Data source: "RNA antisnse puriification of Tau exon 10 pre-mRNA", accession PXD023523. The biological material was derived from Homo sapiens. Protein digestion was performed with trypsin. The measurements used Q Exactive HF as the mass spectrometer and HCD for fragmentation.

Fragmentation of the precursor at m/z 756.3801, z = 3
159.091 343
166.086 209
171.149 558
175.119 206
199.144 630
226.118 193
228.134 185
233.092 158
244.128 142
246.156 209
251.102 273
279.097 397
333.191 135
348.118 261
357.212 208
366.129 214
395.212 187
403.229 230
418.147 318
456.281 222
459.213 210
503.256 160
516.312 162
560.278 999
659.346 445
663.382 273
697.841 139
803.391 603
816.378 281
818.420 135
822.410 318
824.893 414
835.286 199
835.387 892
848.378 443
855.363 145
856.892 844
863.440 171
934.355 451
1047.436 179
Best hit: none found